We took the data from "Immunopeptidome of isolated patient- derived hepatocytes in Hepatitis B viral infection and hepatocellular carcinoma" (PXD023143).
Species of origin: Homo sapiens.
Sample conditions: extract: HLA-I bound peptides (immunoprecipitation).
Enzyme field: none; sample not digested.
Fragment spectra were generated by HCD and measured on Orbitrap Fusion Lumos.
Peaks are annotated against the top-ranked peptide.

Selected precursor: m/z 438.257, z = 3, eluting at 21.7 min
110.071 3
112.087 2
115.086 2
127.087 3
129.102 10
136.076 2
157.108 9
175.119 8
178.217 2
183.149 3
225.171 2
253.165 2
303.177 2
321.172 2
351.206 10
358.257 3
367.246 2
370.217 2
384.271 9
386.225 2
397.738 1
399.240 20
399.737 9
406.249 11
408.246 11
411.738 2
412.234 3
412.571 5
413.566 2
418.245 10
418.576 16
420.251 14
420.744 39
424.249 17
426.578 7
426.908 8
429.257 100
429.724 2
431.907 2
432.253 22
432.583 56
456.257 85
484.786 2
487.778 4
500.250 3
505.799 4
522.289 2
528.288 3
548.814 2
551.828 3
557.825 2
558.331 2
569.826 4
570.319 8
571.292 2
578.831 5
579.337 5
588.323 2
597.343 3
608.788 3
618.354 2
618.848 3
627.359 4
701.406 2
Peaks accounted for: y1+ at 175.119, y2+ at 303.177, y4+ at 588.323, y6++ at 429.257, y8++ at 522.289, y9++ at 578.831, y9+++ at 386.225, b4+ at 456.257, b8++ at 505.799, b9++ at 569.826, y1-H2O+ at 157.108, y4-NH3+ at 571.292, y6-H2O++ at 420.251, y6-NH3++ at 420.744, b2-NH3+ at 253.165, b2-NH3++ at 127.087, parent-H2O+++ at 432.253, parent-NH3+++ at 432.583, Imm-R-NH3 at 112.087, y9++ iso1 at 579.337
Sequence: RIADLRERQR
Posterior probability: 99%
Competing matches: nothing close
Mods: none
Theoretical neutral mass: 1311.7484 Da
Explained intensity: 62%
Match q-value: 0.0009
Neutral mass: 1311.749 Da
Residues the ladder does not order: A3-D4, L5-R6, E7-R8